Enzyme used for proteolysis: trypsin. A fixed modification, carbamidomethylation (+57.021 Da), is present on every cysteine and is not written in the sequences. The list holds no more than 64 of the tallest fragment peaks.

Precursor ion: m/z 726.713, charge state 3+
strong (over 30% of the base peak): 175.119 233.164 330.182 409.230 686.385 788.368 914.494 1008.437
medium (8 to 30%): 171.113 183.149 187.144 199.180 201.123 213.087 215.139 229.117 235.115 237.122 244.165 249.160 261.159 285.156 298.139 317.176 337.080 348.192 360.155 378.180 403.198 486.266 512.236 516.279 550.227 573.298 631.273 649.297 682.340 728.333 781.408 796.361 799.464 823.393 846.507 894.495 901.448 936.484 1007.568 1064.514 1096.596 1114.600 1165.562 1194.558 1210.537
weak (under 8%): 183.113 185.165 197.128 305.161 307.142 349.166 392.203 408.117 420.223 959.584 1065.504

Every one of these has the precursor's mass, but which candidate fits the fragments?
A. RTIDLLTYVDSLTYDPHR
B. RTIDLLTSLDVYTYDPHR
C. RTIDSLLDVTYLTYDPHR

C = RTIDSLLDVTYLTYDPHR.

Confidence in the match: 0.99
Fragment matches: 175.119 -> y_1, 392.203 -> y_3-NH3, 409.230 -> y_3, 486.266 -> b_4, 573.298 -> b_5, 686.385 -> b_6, 788.368 -> y_6, 799.464 -> b_7, 901.448 -> y_7, 914.494 -> b_8, 1064.514 -> y_8, 1096.596 -> b_10-H2O, 1114.600 -> b_10, 1165.562 -> y_9